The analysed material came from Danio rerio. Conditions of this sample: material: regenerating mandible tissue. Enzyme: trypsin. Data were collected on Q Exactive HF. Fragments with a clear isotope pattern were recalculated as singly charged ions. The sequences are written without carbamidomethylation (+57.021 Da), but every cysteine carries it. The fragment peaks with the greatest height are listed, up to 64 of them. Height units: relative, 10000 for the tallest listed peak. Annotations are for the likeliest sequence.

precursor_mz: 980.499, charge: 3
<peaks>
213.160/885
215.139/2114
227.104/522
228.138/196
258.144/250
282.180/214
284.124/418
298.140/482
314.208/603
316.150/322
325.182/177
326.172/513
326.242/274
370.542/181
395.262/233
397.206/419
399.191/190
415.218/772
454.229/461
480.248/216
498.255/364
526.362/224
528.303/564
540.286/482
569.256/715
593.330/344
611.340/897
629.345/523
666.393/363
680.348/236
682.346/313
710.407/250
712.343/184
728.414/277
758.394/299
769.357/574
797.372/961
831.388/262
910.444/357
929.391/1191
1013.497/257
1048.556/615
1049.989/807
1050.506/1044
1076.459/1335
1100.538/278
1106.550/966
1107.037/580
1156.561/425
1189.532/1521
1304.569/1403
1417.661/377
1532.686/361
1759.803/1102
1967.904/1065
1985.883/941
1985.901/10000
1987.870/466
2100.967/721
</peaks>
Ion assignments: y(4) = 540.286, y(6) = 712.343, y(7) = 769.357, y(8) = 929.391, y(9) = 1076.459, y(10) = 1189.532, y(11) = 1304.569, y(12) = 1417.661, y(13) = 1532.686, y(15) = 1759.803, y(17) = 1985.901, y(18) 2+ = 1049.989, y(19) 2+ = 1106.550, b(2) = 215.139, b(3) = 314.208, b(6) = 629.345, b(7) = 728.414, y(2)-NH3 = 258.144, y(17)-H2O = 1967.904, b(5)-H2O = 498.255, b(6)-H2O = 611.340, b(7)-H2O = 710.407, int LV = 213.160, int PE = 227.104, int DSL-H2O = 298.140, int DSL = 316.150, int PEV = 326.172, int LVL = 326.242, int LVDS = 415.218, int PEVQ = 454.229, int PEVQD = 569.256
Potential peptides: {"TLVDSLVLLPEVQDLDLFCGGDHQQK": "99%"}
Calculated mass: 2938.4746 Da
Intensity explained: 73%
Backbone bonds with an ion: 16 of 25
Precursor neutral mass: 2938.475 Da